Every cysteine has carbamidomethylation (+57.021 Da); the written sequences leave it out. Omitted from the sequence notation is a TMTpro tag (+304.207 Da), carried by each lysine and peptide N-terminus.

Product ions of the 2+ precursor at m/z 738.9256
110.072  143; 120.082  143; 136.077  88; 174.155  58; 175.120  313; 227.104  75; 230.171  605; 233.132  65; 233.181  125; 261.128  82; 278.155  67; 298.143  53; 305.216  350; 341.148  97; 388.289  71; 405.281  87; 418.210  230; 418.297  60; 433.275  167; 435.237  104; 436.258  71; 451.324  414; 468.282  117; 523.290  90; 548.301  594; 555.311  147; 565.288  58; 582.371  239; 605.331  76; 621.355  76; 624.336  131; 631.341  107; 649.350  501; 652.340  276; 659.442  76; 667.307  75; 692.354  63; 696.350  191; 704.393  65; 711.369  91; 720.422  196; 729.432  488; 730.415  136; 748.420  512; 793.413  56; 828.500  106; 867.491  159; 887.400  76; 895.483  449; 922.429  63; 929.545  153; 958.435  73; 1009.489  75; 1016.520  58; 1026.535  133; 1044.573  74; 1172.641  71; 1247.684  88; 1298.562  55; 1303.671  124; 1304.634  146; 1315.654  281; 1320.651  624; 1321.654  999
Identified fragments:
120.08	imm F
305.22	tag ion
405.28	a1
433.28	b1
451.32	y1
548.30	b2
582.37	y2
621.36	a3
631.34	b3-H2O
649.35	b3
720.42	a4
729.43	y3
730.42	precursor-NH3 2+
748.42	b4
828.50	y4
867.49	a5
895.48	b5
929.55	y5
1009.49	b6-NH3
1026.54	b6
1044.57	y6
Candidate peptides:
#1 QDTVFMK, 99%
Calculated mass: 1475.8303 Da
Bond coverage: 6 of 6
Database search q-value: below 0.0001
Source protein: Protein EFR3 homolog B (Efr3b, Q6ZQ18)
Organism: Mus musculus
Measured neutral mass: 1475.837 Da
Order taken from the database: none

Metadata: Sample source (organism): Mus musculus. Sample conditions: material: medial prefrontal cortex. Peptides were produced with trypsin as the protease. Note that the instrument was Orbitrap Fusion Lumos.